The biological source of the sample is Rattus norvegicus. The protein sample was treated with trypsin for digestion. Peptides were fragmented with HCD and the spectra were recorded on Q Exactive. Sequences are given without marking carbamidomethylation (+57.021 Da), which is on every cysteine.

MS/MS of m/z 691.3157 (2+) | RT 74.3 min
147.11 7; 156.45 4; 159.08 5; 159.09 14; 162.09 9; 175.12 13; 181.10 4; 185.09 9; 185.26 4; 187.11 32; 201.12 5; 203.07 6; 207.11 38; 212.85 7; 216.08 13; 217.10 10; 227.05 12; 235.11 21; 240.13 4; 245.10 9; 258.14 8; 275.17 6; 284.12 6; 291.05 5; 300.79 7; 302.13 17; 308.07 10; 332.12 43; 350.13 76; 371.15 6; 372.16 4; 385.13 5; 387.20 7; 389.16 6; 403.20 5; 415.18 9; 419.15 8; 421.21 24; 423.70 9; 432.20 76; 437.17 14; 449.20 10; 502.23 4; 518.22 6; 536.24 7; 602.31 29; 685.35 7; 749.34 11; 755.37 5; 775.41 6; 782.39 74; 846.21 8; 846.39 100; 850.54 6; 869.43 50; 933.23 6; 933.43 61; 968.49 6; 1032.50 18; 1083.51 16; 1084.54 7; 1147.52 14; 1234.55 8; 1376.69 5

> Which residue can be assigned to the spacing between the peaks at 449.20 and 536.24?
Observed difference: 87.04. Matching residue: serine (S). Residue mass: 87.03.

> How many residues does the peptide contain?
It has 12 residues.

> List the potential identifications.
FSDVSPM[+15.9949]GLPCR (very high, 99%)

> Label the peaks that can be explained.
175.12  y1
185.09  internal SP
187.11  internal VS
203.07  internal SD
207.11  a2
217.10  b2-H2O
235.11  b2
245.10  internal PM[+15.9949]
284.12  internal SDV-H2O
302.13  internal SDV
332.12  b3-H2O
350.13  b3
415.18  y7-NH3(2+)
421.21  a4
423.70  y7(2+)
432.20  y3
449.20  b4
518.22  b5-H2O
536.24  b5
602.31  y5
685.35  y6-CH4SO
749.34  y6
782.39  y7-CH4SO
846.39  y7
869.43  y8-CH4SO
933.43  y8
968.49  y9-CH4SO
1032.50  y9
1147.52  y10
1234.55  y11